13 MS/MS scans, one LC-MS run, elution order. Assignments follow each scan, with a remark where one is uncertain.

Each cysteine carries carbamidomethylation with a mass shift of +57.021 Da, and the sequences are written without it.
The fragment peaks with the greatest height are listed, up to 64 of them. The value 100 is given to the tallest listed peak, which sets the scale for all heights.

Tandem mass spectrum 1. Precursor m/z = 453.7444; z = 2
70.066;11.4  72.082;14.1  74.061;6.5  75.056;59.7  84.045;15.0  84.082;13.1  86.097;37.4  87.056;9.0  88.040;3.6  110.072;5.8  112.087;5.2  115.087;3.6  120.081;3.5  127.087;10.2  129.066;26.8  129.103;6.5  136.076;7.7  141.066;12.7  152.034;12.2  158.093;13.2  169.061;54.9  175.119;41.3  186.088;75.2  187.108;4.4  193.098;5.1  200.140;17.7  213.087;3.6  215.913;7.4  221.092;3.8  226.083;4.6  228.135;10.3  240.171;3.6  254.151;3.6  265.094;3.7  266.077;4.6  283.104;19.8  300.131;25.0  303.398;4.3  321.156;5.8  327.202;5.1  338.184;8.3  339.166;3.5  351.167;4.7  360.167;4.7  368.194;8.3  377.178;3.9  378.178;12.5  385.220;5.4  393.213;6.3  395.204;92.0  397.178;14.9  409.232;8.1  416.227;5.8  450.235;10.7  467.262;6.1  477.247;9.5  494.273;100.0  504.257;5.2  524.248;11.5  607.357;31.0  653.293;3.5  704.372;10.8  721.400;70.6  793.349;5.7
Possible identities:
  GQNLVGYR: near certain
Monoisotopic mass: 905.4719 Da; Bonds covered: 6 of 7
Peak assignments: {"72.082": "V immonium", "84.045": "Q-17 immonium", "86.097": "L/I immonium", "87.056": "N immonium", "112.087": "R-17 immonium", "136.076": "Y immonium", "158.093": "a(2)", "169.061": "b(2)-17", "175.119": "y(1)", "186.088": "b(2)", "193.098": "int GY-28", "200.140": "int NL-28", "221.092": "int GY", "228.135": "int NL", "283.104": "b(3)-17", "300.131": "b(3)", "321.156": "y(2)-17", "327.202": "int NLV", "338.184": "y(2)", "378.178": "y(3)-17", "395.204": "y(3)", "477.247": "y(4)-17", "494.273": "y(4)", "607.357": "y(5)", "704.372": "y(6)-17", "721.400": "y(6)"}

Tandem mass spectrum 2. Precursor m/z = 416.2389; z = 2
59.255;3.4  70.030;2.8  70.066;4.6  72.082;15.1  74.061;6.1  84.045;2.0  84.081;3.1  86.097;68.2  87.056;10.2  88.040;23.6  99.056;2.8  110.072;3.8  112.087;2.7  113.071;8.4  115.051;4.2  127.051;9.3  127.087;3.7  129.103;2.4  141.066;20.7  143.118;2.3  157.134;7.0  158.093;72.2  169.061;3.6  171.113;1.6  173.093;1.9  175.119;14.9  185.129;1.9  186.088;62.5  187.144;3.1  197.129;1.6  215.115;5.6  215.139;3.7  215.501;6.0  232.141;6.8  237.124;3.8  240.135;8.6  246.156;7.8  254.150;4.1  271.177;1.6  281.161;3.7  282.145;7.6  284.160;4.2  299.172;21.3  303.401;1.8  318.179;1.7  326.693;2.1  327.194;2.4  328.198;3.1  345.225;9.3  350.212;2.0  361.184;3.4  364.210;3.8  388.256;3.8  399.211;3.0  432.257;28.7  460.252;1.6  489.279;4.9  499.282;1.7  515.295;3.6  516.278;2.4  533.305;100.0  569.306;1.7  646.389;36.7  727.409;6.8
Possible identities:
  NAITSIGR: near certain
Monoisotopic mass: 830.4610 Da; Bonds covered: 6 of 7; From protein: 5-amino-6-(D-ribitylamino)uracil--L-tyrosine 4-hydroxyphenyl transferase 2 (cofH2, Q6M160)
Peak assignments: {"74.061": "T immonium", "86.097": "L/I immonium", "87.056": "a(1)", "112.087": "R-17 immonium", "143.118": "int IG-28", "157.134": "int AI-28", "158.093": "a(2)", "169.061": "b(2)-17", "171.113": "int IG", "175.119": "y(1)", "185.129": "int AI", "186.088": "b(2)", "187.144": "int IT-28", "197.129": "int IT-18", "215.115": "y(2)-17", "215.139": "int IT", "232.141": "y(2)", "271.177": "a(3)", "281.161": "b(3)-18", "282.145": "b(3)-17", "299.172": "b(3)", "328.198": "y(3)-17", "345.225": "y(3)", "350.212": "y(7)-18(2+)", "432.257": "y(4)", "515.295": "y(5)-18", "516.278": "y(5)-17", "533.305": "y(5)", "646.389": "y(6)"}

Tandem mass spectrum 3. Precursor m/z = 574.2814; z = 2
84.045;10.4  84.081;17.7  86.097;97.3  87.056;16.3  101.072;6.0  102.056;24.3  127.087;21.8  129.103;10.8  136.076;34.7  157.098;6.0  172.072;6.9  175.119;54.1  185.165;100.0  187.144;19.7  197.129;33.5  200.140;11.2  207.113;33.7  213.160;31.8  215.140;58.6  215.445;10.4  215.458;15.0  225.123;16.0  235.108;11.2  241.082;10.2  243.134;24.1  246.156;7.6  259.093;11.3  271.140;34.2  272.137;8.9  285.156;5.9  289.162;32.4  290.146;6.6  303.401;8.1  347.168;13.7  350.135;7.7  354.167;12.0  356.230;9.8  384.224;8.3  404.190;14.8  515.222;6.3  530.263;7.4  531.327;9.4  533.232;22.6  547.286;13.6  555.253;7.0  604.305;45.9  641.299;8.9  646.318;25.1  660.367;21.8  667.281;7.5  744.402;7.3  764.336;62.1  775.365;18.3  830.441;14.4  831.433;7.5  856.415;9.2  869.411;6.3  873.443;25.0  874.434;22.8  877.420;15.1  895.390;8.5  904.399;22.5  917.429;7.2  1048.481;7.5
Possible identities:
  VGNLCGSIGDR: near certain
Monoisotopic mass: 1146.5452 Da; Bonds covered: 9 of 10
Peak assignments: {"86.097": "L/I immonium", "87.056": "N immonium", "129.103": "a(2)", "157.098": "b(2)", "175.119": "y(1)", "271.140": "b(3)", "272.137": "y(2)-18", "285.156": "int GNL", "290.146": "y(2)", "347.168": "y(3)", "356.230": "a(4)", "384.224": "b(4)", "530.263": "y(5)-17", "547.286": "y(5)", "604.305": "y(6)", "764.336": "y(7)", "877.420": "y(8)", "1048.481": "y(10)"}

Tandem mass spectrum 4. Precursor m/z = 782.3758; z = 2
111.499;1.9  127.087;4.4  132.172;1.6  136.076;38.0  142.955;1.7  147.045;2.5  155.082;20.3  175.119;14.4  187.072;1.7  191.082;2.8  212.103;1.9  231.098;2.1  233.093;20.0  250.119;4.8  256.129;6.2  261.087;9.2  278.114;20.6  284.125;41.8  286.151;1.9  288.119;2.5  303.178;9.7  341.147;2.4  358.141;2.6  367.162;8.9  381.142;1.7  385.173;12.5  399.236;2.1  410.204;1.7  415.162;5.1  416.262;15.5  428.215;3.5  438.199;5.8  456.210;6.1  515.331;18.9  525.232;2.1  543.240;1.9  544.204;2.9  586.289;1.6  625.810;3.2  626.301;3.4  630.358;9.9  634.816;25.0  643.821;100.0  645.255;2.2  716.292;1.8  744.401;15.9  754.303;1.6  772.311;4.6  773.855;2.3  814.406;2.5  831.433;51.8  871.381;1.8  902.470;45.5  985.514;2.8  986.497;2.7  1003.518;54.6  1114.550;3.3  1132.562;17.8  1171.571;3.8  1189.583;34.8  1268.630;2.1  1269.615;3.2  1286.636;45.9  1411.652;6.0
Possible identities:
  YNPGETASNDVLQR: near certain
Monoisotopic mass: 1562.7325 Da; Bonds covered: 12 of 13; From protein: Tungsten-containing formylmethanofuran dehydrogenase 2 subunit B (fwdB, Q6LWL8)
Peak assignments: {"127.087": "int PG-28", "136.076": "Y immonium", "155.082": "int PG", "175.119": "y(1)", "187.072": "int GE", "212.103": "int NP", "231.098": "int ET", "250.119": "a(2)", "261.087": "b(2)-17", "278.114": "b(2)", "284.125": "int PGE", "286.151": "y(2)-17", "288.119": "int GET", "303.178": "y(2)", "358.141": "b(3)-17", "385.173": "int PGET", "399.236": "y(3)-17", "415.162": "b(4)-17", "416.262": "y(3)", "456.210": "int PGETA", "515.331": "y(4)", "543.240": "int PGETAS", "544.204": "b(5)-17", "586.289": "y(11)-18(2+)", "630.358": "y(5)", "634.816": "y(12)-18(2+)", "643.821": "y(12)(2+)", "645.255": "b(6)-17", "716.292": "b(7)-17", "744.401": "y(6)", "773.855": "p-17(2+)", "814.406": "y(7)-17", "831.433": "y(7)", "902.470": "y(8)", "985.514": "y(9)-18", "986.497": "y(9)-17", "1003.518": "y(9)", "1114.550": "y(10)-18", "1132.562": "y(10)", "1171.571": "y(11)-18", "1189.583": "y(11)", "1268.630": "y(12)-18", "1269.615": "y(12)-17", "1286.636": "y(12)"}

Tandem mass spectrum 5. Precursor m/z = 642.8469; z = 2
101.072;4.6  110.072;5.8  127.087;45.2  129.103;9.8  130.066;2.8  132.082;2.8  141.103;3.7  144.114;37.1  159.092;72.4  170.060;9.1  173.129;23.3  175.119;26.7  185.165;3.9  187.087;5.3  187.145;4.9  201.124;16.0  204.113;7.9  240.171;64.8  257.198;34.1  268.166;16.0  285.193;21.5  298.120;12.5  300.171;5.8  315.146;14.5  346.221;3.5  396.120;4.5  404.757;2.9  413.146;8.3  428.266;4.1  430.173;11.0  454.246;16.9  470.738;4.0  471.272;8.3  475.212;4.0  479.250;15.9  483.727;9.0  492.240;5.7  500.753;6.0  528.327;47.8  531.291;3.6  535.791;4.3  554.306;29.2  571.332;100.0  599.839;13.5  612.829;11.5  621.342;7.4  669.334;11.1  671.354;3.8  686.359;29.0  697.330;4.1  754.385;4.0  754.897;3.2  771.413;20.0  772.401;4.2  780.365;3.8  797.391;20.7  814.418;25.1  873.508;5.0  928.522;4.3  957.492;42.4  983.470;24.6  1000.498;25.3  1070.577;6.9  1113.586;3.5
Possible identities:
  VEQGNLIIENR: likely
Peak assignments: {"101.072": "Q immonium", "175.119": "y(1)", "201.124": "a(2)", "531.291": "y(4)", "928.522": "y(8)"}

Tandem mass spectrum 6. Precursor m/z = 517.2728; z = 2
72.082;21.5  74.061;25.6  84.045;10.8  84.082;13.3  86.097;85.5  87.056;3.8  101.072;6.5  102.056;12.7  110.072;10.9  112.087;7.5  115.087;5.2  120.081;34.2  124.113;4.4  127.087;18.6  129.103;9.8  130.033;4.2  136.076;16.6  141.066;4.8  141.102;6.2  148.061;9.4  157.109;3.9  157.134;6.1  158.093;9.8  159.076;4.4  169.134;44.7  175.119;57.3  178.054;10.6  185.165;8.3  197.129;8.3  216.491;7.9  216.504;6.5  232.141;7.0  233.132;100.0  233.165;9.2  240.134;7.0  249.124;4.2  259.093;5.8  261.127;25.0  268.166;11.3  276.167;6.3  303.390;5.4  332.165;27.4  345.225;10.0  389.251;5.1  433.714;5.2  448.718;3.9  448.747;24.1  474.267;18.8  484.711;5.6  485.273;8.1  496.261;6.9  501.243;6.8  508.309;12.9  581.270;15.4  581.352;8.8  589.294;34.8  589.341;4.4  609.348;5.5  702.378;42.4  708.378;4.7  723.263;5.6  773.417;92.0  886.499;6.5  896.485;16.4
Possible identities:
  M(ox)IAIDELGR: near certain
Monoisotopic mass: 1032.5274 Da; Bonds covered: 8 of 8; From protein: Phosphoglucosamine mutase (glmM, Q6LYB4)
Peak assignments: {"84.045": "E-18 immonium", "86.097": "L/I immonium", "102.056": "E immonium", "112.087": "R-17 immonium", "157.109": "y(1)-18", "158.093": "y(1)-17", "175.119": "y(1)", "197.129": "b(2)-64", "232.141": "y(2)", "233.132": "a(2)", "261.127": "b(2)", "268.166": "b(3)-64", "332.165": "b(3)", "345.225": "y(3)", "474.267": "y(4)", "485.273": "p-64(2+)", "589.294": "y(5)", "702.378": "y(6)", "773.417": "y(7)", "886.499": "y(8)"}

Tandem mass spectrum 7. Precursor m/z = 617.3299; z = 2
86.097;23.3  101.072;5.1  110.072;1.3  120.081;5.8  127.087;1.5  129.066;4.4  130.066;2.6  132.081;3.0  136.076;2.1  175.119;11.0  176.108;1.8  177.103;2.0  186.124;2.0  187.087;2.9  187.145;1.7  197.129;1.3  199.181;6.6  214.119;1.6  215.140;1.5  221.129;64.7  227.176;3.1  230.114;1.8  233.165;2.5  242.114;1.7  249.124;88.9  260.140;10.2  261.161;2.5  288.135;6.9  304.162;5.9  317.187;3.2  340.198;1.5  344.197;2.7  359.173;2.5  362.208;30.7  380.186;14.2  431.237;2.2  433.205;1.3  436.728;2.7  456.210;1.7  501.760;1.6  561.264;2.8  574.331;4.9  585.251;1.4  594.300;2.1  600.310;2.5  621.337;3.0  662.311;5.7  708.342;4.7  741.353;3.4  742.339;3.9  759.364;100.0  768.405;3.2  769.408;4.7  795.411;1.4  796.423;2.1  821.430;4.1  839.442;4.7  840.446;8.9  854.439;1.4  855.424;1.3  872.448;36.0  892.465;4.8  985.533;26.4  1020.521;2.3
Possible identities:
  TFILPTQEER: near certain
Monoisotopic mass: 1232.6401 Da; Bonds covered: 8 of 9; From protein: Amidophosphoribosyltransferase (purF, A0A7J9PQM1)
Peak assignments: {"86.097": "L/I immonium", "101.072": "Q immonium", "120.081": "F immonium", "175.119": "y(1)", "199.181": "int IL-28", "221.129": "a(2)", "227.176": "int IL", "230.114": "int TQ", "233.165": "int FI-28", "249.124": "b(2)", "261.161": "int FI", "304.162": "y(2)", "344.197": "b(3)-18", "362.208": "b(3)", "380.186": "y(6)(2+)", "433.205": "y(3)", "436.728": "y(7)(2+)", "456.210": "int PTQE", "561.264": "y(4)", "585.251": "int PTQEE", "662.311": "y(5)", "741.353": "y(6)-18", "742.339": "y(6)-17", "759.364": "y(6)", "854.439": "y(7)-18", "855.424": "y(7)-17", "872.448": "y(7)", "985.533": "y(8)"}

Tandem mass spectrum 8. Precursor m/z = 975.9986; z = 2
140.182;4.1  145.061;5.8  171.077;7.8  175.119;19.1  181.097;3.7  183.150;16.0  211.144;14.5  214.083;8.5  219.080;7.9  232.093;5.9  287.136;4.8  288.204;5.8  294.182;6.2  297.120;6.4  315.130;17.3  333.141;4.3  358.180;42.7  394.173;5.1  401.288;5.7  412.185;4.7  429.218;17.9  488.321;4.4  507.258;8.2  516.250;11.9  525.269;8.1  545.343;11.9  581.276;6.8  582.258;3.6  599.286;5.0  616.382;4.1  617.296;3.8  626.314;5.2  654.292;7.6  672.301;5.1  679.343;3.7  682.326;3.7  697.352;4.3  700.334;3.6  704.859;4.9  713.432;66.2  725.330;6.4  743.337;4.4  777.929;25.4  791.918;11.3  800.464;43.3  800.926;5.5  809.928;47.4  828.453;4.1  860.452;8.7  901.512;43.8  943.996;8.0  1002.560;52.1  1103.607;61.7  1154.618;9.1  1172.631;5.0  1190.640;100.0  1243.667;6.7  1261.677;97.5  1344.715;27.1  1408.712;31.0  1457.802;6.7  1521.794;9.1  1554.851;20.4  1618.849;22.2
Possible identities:
  SGSTPLM(ox)ASTTTSPAGSLIR: near certain
Monoisotopic mass: 1949.9728 Da; Bonds covered: 18 of 19
Peak assignments: {"145.061": "b(2)", "175.119": "y(1)", "183.150": "int PL-28", "211.144": "int PL", "214.083": "b(3)-18", "219.080": "int M(ox)A", "232.093": "b(3)", "288.204": "y(2)", "315.130": "b(4)-18", "333.141": "b(4)", "358.180": "int PLM(ox)", "401.288": "y(3)", "412.185": "b(5)-18", "429.218": "int PLM(ox)A", "488.321": "y(4)", "516.250": "int PLM(ox)AS", "525.269": "b(6)-18", "545.343": "y(5)", "616.382": "y(6)", "617.296": "int PLM(ox)AST", "626.314": "b(7)-64", "672.301": "b(7)-18", "697.352": "b(8)-64", "704.859": "y(14)(2+)", "713.432": "y(7)", "743.337": "b(8)-18", "777.929": "y(16)-64(2+)", "800.464": "y(8)", "800.926": "y(16)-18(2+)", "809.928": "y(16)(2+)", "828.453": "y(17)-64(2+)", "860.452": "y(17)(2+)", "901.512": "y(9)", "943.996": "p-64(2+)", "1002.560": "y(10)", "1103.607": "y(11)", "1172.631": "y(12)-18", "1190.640": "y(12)", "1243.667": "y(13)-18", "1261.677": "y(13)", "1344.715": "y(14)-64", "1408.712": "y(14)", "1457.802": "y(15)-64", "1521.794": "y(15)", "1554.851": "y(16)-64", "1618.849": "y(16)"}

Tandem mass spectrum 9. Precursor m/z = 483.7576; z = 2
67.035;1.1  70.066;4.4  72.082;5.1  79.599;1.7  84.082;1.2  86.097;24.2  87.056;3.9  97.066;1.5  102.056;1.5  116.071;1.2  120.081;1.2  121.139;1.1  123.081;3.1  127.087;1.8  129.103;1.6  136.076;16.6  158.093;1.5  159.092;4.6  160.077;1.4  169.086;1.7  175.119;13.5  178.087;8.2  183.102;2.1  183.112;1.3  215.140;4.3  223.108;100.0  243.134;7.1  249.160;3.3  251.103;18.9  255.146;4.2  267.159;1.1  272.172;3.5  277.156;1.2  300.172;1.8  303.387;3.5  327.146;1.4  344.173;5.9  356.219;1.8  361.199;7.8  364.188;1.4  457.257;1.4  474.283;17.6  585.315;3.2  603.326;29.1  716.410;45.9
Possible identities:
  SYLELWR: near certain
Monoisotopic mass: 965.4971 Da; Bonds covered: 5 of 6
Peak assignments: {"86.097": "L/I immonium", "102.056": "E immonium", "136.076": "Y immonium", "158.093": "y(1)-17", "159.092": "W immonium", "175.119": "y(1)", "215.140": "int LE-28", "223.108": "a(2)", "243.134": "int LE", "249.160": "int YL-28", "251.103": "b(2)", "277.156": "int YL", "300.172": "int LW", "344.173": "y(2)-17", "356.219": "int LEL", "361.199": "y(2)", "364.188": "b(3)", "457.257": "y(3)-17", "474.283": "y(3)", "585.315": "y(4)-18", "603.326": "y(4)", "716.410": "y(5)"}

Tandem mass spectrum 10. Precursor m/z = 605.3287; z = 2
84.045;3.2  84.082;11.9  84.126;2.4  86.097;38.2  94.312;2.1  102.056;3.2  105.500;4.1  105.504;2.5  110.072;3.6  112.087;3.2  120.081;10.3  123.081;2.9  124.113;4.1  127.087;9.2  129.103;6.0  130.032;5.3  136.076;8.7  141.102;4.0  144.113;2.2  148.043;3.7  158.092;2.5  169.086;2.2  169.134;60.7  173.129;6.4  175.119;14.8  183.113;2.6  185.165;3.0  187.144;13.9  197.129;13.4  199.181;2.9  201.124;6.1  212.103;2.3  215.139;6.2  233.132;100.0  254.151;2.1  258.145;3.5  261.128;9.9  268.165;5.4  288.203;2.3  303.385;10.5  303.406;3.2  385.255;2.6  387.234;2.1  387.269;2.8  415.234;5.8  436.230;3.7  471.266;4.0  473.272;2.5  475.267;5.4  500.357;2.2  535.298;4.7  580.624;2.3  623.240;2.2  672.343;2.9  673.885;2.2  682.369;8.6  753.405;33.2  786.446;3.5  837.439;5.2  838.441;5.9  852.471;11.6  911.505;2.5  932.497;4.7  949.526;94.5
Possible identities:
  M(ox)IPVAFVFNR: near certain
Monoisotopic mass: 1208.6376 Da; Bonds covered: 7 of 9
Peak assignments: {"86.097": "L/I immonium", "112.087": "R-17 immonium", "120.081": "F immonium", "158.092": "y(1)-17", "175.119": "y(1)", "197.129": "b(2)-64", "233.132": "a(2)", "261.128": "b(2)", "268.165": "int PVA", "415.234": "int PVAF", "436.230": "y(3)", "475.267": "y(8)(2+)", "535.298": "y(4)", "682.369": "y(5)", "753.405": "y(6)", "852.471": "y(7)", "932.497": "y(8)-17", "949.526": "y(8)"}

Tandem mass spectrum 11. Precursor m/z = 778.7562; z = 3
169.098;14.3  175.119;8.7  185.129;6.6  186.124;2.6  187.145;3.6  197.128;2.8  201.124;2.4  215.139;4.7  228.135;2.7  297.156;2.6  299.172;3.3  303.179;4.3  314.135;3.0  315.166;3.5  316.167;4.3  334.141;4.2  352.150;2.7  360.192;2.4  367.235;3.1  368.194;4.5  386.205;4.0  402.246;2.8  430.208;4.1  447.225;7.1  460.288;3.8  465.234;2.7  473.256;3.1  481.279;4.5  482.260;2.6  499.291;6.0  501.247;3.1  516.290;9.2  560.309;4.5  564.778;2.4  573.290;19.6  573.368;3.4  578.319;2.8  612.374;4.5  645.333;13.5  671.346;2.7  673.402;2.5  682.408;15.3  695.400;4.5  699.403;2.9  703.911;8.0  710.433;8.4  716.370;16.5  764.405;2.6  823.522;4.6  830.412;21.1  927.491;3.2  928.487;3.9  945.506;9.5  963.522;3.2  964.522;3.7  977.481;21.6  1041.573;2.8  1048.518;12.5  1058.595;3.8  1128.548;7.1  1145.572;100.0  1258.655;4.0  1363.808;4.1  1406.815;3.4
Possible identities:
  ALNSLLSYTLIPAFNAENVQR: near certain
Monoisotopic mass: 2333.2379 Da; Bonds covered: 18 of 20
Peak assignments: {"169.098": "int PA", "175.119": "y(1)", "185.129": "b(2)", "187.145": "int TL-28", "197.128": "int TL-18", "201.124": "int SL", "215.139": "int TL", "228.135": "int LN", "297.156": "int LNS-18", "299.172": "b(3)", "303.179": "y(2)", "315.166": "int LNS", "316.167": "int PAF", "334.141": "int SYT-18", "352.150": "int SYT", "368.194": "b(4)-18", "386.205": "b(4)", "402.246": "y(3)", "430.208": "int PAFN", "465.234": "int LSYT", "481.279": "b(5)-18", "482.260": "b(5)-17", "499.291": "b(5)", "501.247": "int PAFNA", "516.290": "y(4)", "564.778": "y(10)-17(2+)", "573.290": "y(10)(2+)", "612.374": "b(6)", "645.333": "y(5)", "699.403": "b(7)", "716.370": "y(6)", "830.412": "y(7)", "945.506": "b(9)-18", "963.522": "b(9)", "964.522": "b(9) isotope", "977.481": "y(8)", "1048.518": "y(9)", "1058.595": "b(10)-18", "1128.548": "y(10)-17", "1145.572": "y(10)", "1258.655": "y(11)"}

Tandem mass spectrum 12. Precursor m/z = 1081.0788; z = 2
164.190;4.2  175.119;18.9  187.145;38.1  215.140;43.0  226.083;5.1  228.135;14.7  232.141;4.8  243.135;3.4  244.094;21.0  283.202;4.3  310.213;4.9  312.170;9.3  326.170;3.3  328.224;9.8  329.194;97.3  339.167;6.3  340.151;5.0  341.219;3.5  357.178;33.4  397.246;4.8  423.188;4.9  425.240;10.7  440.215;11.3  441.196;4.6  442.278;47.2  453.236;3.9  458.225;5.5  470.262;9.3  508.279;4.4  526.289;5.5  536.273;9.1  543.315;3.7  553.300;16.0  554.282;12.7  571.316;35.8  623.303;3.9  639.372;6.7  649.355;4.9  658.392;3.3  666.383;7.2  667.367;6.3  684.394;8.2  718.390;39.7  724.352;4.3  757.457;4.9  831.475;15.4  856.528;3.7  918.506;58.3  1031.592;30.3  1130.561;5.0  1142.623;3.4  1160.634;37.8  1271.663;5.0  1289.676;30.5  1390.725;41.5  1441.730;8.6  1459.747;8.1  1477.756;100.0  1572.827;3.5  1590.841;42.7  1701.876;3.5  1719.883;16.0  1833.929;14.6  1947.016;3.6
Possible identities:
  TLLNELSTEEISLFELPGR: near certain
Monoisotopic mass: 2160.1314 Da; Bonds covered: 16 of 18
Peak assignments: {"175.119": "y(1)", "187.145": "a(2)", "215.140": "b(2)", "226.083": "int NE-18", "228.135": "int LN", "232.141": "y(2)", "243.135": "int EL", "244.094": "int NE", "310.213": "b(3)-18", "312.170": "y(3)-17", "328.224": "b(3)", "329.194": "y(3)", "339.167": "int LNE-18", "341.219": "int LLN", "357.178": "int LNE", "425.240": "b(4)-17", "442.278": "y(4)", "470.262": "int LLNE", "543.315": "a(5)", "553.300": "b(5)-18", "554.282": "b(5)-17", "571.316": "b(5)", "666.383": "b(6)-18", "667.367": "b(6)-17", "684.394": "b(6)", "718.390": "y(6)", "831.475": "y(7)", "918.506": "y(8)", "1031.592": "y(9)", "1130.561": "b(10)", "1142.623": "y(10)-18", "1160.634": "y(10)", "1271.663": "y(11)-18", "1289.676": "y(11)", "1390.725": "y(12)", "1459.747": "y(13)-18", "1477.756": "y(13)", "1572.827": "b(14)-18", "1590.841": "b(14)", "1701.876": "b(15)-18", "1719.883": "b(15)", "1833.929": "y(16)", "1947.016": "y(17)"}

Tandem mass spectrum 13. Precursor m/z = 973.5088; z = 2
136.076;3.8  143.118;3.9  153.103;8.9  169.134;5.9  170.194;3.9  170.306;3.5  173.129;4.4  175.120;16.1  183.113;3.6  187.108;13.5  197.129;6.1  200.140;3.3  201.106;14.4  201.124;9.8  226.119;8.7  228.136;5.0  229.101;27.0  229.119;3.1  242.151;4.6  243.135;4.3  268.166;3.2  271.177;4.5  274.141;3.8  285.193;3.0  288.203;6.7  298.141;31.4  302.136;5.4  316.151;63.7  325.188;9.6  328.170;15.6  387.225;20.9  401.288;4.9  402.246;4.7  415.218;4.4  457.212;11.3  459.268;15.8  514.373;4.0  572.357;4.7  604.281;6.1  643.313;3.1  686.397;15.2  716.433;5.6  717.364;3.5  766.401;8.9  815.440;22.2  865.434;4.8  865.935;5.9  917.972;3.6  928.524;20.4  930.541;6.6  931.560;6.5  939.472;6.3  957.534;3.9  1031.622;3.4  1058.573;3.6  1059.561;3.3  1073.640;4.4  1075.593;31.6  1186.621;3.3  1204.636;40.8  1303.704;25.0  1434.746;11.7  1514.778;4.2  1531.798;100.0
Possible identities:
  ISDVPMVEFLENLGNLR: near certain
Monoisotopic mass: 1944.9979 Da; Bonds covered: 15 of 16
Peak assignments: {"169.134": "int VP-28", "173.129": "a(2)", "175.120": "y(1)", "183.113": "b(2)-18", "197.129": "int VP", "200.140": "int NL-28", "201.106": "int PM-28", "201.124": "b(2)", "228.136": "int NL", "229.101": "int PM", "229.119": "int VE", "243.135": "int LE", "271.177": "y(2)-17", "288.203": "y(2)", "298.141": "b(3)-18", "302.136": "int SDV", "316.151": "b(3)", "328.170": "int VPM", "387.225": "a(4)", "402.246": "y(3)", "415.218": "b(4)", "457.212": "int PMVE", "459.268": "y(4)", "572.357": "y(5)", "604.281": "int PMVEF", "643.313": "b(6)", "686.397": "y(6)", "717.364": "int PMVEFL", "766.401": "y(13)(2+)", "815.440": "y(7)", "928.524": "y(8)", "1058.573": "y(9)-17", "1075.593": "y(9)", "1186.621": "y(10)-18", "1204.636": "y(10)", "1303.704": "y(11)", "1434.746": "y(12)", "1514.778": "y(13)-17", "1531.798": "y(13)"}

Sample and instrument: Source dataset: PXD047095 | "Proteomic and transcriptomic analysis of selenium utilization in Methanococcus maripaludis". Sampled organism(s): Methanococcus maripaludis. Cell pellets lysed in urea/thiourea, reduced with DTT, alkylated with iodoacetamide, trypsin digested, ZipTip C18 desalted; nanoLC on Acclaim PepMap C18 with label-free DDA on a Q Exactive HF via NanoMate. Proteins were proteolysed with trypsin. Fragmented using HCD.